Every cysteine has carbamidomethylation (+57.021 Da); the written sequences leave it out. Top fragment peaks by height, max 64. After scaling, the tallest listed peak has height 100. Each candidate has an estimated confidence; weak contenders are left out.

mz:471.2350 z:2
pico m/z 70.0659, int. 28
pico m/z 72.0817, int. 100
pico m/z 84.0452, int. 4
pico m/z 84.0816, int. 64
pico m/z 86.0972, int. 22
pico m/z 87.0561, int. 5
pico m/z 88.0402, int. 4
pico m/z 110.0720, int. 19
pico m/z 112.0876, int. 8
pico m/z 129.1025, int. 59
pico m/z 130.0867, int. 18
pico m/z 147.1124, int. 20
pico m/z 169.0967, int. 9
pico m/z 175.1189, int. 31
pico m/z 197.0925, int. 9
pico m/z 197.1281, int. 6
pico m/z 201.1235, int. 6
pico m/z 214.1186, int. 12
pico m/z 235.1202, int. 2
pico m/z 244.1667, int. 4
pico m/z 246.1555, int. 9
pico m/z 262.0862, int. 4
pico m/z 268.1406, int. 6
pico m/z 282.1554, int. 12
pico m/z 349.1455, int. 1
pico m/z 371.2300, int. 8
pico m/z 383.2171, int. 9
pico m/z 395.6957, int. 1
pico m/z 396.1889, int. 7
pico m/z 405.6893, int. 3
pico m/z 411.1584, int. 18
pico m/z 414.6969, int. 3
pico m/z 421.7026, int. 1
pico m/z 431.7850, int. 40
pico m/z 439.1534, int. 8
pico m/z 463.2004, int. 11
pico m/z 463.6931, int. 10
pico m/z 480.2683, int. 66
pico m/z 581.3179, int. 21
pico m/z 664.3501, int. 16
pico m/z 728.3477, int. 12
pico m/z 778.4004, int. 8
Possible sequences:
#1 VNM(+15.99)TPHAR 0.99
Modifications: oxidation on M3
Intensity explained: 53%
Bond coverage: 7 of 7
Source protein: glutamate--tRNA ligase (LMXM_29_3240, E9B199)
Position in protein: 209-216
Organism: Leishmania mexicana
Residues whose order the peaks leave open: none
Fragment annotation:
  175.12 y1
  246.16 y2
  383.22 y3
  480.27 y4
  581.32 y5
  728.35 y6
  421.70 y7(2+)
  214.12 b2
  282.16 y5-H2O(2+)
  664.35 y6-CH4SO
  778.40 y7-CH4SO
  197.09 b2-NH3
  235.12 int(PH)
  262.09 int(NM(+15.99))
  70.07 Imm-P
  72.08 Imm-V
  87.06 Imm-N
  110.07 Imm-H
  112.09 Imm-R-NH3

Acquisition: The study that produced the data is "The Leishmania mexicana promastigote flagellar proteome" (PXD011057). Source species: Leishmania mexicana MHOM/GT/2001/U1103. The study defines the protein composition of the Leishmania mexicana promastigote flagellum. Promastigotes were deflagellated by calcium shock and mechanical shearing; isolated flagella and deflagellated cell bodies were each split into detergent-soluble and detergent-insoluble fractions, and the four fractions were compared by label-free spectral index quantitation (SINQ) to find proteins enriched in each. Cleaved with trypsin. MS/MS acquired on Q Exactive.